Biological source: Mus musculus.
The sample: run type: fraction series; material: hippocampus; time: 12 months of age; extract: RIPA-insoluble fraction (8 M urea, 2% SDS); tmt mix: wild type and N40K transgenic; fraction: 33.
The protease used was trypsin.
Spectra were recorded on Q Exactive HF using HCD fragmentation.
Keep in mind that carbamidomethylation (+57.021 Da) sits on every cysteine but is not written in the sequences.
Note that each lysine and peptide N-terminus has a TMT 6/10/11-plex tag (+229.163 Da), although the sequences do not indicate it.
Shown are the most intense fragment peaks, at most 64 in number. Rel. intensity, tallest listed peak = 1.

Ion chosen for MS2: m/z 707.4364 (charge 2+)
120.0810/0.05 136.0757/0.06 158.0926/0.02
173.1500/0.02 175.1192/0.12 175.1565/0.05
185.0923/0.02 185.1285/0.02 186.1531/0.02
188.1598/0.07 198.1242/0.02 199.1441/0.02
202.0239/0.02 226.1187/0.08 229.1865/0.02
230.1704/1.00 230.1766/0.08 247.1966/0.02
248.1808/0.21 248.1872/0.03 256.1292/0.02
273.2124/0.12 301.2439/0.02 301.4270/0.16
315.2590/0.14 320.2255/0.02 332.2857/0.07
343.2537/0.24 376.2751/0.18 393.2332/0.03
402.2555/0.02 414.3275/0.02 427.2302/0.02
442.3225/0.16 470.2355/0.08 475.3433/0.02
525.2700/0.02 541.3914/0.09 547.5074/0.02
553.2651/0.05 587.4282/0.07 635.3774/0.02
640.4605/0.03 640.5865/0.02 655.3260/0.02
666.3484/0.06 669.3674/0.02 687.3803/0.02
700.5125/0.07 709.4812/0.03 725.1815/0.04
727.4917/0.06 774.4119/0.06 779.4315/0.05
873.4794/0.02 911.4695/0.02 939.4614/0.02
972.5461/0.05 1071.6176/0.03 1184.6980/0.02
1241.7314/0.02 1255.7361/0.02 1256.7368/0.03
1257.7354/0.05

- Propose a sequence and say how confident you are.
  LVVVSISPQSR (confidence 0.99)

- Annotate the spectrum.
  230.1704: tag ion; 343.2537: b_1; 442.3225: b_2; 315.2590: a_1; 175.1192: y_1; 541.3914: b_3; 470.2355: y_4-NH3; 774.4119: y_7; 727.4917: b_5; 972.5461: y_9; 709.4812: b_5-H2O; 640.4605: b_4; 1071.6176: y_10; 873.4794: y_8; 687.3803: y_6; 158.0926: y_1-NH3; 414.3275: a_2; 669.3674: y_6-H2O